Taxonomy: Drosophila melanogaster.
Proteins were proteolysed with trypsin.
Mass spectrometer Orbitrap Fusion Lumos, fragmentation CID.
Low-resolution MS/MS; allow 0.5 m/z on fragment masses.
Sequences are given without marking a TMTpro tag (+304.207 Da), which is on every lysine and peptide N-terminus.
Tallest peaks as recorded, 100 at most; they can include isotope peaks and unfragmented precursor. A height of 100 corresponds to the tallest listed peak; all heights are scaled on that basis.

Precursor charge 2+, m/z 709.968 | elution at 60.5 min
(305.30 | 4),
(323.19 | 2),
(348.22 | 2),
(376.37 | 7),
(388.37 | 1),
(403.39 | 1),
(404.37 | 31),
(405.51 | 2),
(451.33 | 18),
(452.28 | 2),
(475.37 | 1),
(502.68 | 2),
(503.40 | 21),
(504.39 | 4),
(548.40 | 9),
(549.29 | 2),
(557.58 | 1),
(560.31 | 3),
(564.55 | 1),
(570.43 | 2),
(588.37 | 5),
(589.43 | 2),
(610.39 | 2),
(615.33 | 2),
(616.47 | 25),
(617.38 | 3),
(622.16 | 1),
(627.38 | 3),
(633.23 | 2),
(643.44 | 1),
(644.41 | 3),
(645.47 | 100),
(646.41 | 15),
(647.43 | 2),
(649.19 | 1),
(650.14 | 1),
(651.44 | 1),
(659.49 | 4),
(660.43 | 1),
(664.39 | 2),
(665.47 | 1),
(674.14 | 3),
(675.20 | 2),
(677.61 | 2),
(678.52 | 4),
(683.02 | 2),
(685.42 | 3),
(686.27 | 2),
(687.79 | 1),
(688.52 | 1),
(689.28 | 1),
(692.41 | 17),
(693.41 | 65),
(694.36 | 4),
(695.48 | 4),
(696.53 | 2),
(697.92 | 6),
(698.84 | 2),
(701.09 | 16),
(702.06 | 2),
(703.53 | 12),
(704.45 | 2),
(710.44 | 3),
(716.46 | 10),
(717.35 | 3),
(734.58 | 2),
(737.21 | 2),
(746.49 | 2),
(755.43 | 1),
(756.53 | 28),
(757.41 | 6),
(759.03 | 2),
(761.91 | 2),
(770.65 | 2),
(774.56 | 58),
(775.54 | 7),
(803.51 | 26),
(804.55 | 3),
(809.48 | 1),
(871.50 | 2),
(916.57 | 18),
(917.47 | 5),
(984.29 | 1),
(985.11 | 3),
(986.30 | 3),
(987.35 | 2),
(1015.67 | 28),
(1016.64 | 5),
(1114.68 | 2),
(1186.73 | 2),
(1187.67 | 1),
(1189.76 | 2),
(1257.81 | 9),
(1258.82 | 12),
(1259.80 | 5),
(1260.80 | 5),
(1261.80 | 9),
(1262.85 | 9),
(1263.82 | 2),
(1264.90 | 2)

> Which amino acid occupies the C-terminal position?
That is lysine (K).

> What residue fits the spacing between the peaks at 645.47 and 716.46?
A residue mass of 71.04, that of alanine (A), matches the observed gap of 70.99.

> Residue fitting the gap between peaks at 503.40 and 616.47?
Spacing 113.07 -> leucine or isoleucine (L/I), residue mass 113.08.

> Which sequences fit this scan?
1. VVISAPPK: 0.99

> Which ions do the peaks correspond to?
376.37 [a1], 404.37 [b1], 405.51 [b1+i], 451.33 [y1], 452.28 [y1+i], 503.40 [b2], 504.39 [b2+i], 548.40 [y2], 549.29 [y2+i], 616.47 [b3], 617.38 [b3+i], 627.38 [y3-H2O], 645.47 [y3], 646.41 [y3+i], 685.42 [b4-H2O], 686.27 [b4-H2O+i], 701.09 [precursor-H2O(2+)], 703.53 [b4], 704.45 [b4+i], 716.46 [y4], 717.35 [y4+i], 746.49 [a5], 756.53 [b5-H2O], 757.41 [b5-H2O+i], 774.56 [b5], 775.54 [b5+i], 803.51 [y5], 804.55 [y5+i], 871.50 [b6], 916.57 [y6], 917.47 [y6+i], 1015.67 [y7], 1016.64 [y7+i]

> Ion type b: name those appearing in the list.
b1, b2, b3, b4, b5 and b6.

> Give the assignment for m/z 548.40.
m/z 548.40 is y2: the last 2 residues (PK), charge 1+.

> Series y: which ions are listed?
y1, y2, y3, y4, y5, y6 and y7.